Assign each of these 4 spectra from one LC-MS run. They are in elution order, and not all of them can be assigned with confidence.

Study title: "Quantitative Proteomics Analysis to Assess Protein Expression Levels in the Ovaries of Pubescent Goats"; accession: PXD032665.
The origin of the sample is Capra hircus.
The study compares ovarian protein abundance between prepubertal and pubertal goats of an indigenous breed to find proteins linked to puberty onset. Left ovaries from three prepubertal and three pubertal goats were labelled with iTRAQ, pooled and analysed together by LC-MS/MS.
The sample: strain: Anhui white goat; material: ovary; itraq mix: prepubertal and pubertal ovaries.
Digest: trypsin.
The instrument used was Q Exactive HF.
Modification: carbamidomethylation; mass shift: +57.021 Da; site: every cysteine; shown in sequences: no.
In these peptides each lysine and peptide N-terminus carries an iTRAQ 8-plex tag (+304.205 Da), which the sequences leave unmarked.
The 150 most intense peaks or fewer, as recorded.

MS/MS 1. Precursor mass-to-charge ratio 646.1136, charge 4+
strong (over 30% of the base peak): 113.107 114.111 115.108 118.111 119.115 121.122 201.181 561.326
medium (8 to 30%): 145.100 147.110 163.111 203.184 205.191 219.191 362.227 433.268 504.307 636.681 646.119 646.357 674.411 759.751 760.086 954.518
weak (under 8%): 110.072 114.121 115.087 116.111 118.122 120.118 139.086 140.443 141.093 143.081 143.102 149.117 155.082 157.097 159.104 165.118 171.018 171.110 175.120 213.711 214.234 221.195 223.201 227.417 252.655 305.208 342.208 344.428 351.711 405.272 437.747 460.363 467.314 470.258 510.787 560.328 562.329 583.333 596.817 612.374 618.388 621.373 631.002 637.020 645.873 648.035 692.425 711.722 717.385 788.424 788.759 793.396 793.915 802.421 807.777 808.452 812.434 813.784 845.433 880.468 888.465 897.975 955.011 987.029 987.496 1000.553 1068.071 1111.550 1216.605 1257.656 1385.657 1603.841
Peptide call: GAAGLP[Oxidation]GP[Oxidation]KGDRGDAGP[Oxidation]K - 40%
Fragment ions:
y4 692.43
y7++ 510.79
y9++ 596.82
y13++ 954.52
y13+++ 636.68
b1 362.23
b2 433.27
b3 504.31
b4 561.33
b5 674.41
a2 405.27
int. P[Oxidation]GP[Oxidation]KGD 888.47
tag ion 305.21
reporter 113.11
reporter 114.11
reporter 114.12
reporter 115.11
reporter 116.11
reporter 118.11
reporter 118.12
reporter 119.12
reporter 120.12
reporter 121.12
b4 M+1 562.33
y13+++ M+1 637.02
y13++ M+1 955.01

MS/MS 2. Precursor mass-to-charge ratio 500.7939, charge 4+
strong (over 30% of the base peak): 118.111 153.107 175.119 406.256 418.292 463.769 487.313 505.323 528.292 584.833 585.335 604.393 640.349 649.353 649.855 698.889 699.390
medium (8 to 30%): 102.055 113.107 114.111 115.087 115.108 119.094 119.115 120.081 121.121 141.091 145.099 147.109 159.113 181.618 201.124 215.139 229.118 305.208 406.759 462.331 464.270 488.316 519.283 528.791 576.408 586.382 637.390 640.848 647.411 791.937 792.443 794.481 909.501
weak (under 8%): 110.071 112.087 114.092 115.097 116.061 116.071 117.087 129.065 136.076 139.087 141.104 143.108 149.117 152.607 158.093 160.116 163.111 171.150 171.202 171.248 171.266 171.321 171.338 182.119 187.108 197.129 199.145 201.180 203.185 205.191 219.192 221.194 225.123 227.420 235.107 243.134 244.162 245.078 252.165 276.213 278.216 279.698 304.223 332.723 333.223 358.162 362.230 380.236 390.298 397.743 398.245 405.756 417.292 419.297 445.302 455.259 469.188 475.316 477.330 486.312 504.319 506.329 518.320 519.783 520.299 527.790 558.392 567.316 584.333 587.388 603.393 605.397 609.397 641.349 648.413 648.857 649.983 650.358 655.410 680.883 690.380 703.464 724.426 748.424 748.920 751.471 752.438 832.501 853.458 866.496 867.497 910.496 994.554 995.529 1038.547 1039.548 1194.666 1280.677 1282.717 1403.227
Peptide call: unknown

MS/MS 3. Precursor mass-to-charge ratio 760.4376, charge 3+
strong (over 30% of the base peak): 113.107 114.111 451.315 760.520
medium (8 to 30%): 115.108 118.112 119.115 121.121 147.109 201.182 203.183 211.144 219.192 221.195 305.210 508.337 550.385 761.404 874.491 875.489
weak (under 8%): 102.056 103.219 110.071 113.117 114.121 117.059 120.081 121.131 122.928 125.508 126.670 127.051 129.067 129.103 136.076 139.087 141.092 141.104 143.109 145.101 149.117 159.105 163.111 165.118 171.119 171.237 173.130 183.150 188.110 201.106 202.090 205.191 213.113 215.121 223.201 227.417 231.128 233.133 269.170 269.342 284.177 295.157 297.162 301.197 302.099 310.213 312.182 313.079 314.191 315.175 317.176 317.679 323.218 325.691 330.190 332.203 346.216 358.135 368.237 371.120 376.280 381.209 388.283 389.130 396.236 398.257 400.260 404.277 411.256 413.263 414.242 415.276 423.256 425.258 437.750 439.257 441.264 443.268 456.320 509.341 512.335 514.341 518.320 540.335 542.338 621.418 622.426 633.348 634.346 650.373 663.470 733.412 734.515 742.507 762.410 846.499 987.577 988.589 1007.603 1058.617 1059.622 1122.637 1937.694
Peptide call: VNDQLIAVN[Deamidated]GESLLGK - 90%
Calculated mass: 2278.2994 Da | Error: -3.7 ppm
Fragment ions:
y1 451.32
y2 508.34
y3 621.42
y4 734.52
y7 1007.60
y8 1122.64
b1 404.28
b2 518.32
b3 633.35
b5 874.49
b6 987.58
b7 1058.62
a1 376.28
a5 846.50
int. N[Deamidated]GE 302.10
int. NDQ 358.14
int. N[Deamidated]GES 389.13
immonium E 102.06
tag ion 305.21
reporter 113.11
reporter 113.12
reporter 114.11
reporter 114.12
reporter 115.11
reporter 118.11
reporter 119.12
reporter 121.12
y2 M+1 509.34
y3 M+1 622.43
b3 M+1 634.35
b5 M+1 875.49
b6 M+1 988.59
b7 M+1 1059.62

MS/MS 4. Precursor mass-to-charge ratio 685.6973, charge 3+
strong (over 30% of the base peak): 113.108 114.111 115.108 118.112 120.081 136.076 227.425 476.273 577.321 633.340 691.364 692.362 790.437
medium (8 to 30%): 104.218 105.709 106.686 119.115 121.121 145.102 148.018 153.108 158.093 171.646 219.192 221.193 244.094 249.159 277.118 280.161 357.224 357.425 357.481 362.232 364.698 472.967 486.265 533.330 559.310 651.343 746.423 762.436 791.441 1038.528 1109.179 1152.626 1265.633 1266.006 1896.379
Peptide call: GNTNVLDQYIFELS[Dehydrated]R - 85%
Calculated mass: 2054.0740 Da | Error: -1.9 ppm | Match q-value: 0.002 | Protein: Vitamin D-binding protein (GC, A0A8C2RP84)
Fragment ions:
y3 357.22
y4 486.27
y5 633.34
y6 746.42
y10 1265.63
b1 362.23
b2 476.27
b3 577.32
b4 691.36
b5 790.44
y1-NH3 158.09
b3-H2O 559.31
a5 762.44
int. DQ 244.09
int. FE 277.12
immonium Y 136.08
reporter 113.11
reporter 114.11
reporter 115.11
reporter 118.11
reporter 119.12
reporter 121.12
b4 M+1 692.36
b5 M+1 791.44